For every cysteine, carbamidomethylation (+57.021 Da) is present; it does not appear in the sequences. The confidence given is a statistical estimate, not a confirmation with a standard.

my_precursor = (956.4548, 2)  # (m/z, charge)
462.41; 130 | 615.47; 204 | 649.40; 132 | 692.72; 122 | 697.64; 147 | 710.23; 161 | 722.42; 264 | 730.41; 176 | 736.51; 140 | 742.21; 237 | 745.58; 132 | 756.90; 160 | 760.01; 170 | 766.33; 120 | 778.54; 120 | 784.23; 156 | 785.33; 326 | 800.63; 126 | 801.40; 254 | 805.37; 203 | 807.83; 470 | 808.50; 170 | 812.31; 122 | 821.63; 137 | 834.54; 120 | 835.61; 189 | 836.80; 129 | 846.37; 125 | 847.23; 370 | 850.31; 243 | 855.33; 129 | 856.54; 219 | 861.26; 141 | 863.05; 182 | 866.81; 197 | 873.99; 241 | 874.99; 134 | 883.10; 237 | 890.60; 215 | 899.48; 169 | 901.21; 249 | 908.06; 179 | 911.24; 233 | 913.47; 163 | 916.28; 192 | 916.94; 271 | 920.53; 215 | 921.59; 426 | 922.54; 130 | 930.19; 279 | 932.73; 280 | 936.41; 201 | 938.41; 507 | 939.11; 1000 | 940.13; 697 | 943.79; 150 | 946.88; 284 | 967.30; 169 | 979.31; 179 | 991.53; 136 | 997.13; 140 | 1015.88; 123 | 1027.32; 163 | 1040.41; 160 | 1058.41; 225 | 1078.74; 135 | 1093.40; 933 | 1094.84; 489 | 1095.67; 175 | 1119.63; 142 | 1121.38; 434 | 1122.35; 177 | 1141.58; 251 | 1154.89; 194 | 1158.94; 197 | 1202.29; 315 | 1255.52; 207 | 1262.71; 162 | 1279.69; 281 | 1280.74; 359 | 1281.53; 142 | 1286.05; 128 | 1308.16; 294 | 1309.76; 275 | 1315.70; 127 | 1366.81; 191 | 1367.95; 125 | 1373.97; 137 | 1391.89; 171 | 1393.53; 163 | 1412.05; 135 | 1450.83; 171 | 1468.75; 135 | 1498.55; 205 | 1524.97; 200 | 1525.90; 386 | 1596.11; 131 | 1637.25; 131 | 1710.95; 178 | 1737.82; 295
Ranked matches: {"NSWGTSWGDSGYINLVR": "very strong"}
Molecular formula: C85H122N24O27; Calculated mass: 1910.8911 Da; Error: +2.1 ppm; Intensity explained: 11%; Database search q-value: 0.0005; Protein match: Uncharacterized protein (KP509_04G044200, A0A8T2UYS3); Precursor neutral mass: 1910.895 Da
Peak annotations: 834.54 -> y7; 921.59 -> y8 +S; 1279.69 -> y11 +WGD; 1366.81 -> y12 +S; 1710.95 -> y15 +WGT; 899.48 -> y16^2 +S; 991.53 -> b9; 1737.82 -> b16; 801.40 -> b7-H2O; 1393.53 -> b13-H2O; 922.54 -> y8 M+1; 1367.95 -> y12 M+1

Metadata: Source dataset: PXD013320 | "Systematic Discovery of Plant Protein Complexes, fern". The specimen is from Ceratopteris richardii. Sample details: run type: fraction series; material: frond extract; extract: native extract, size exclusion chromatography. Proteolytic enzyme: trypsin. Mass spectrometer used: Orbitrap Fusion. The fragment scans are low resolution (about ±0.5 m/z).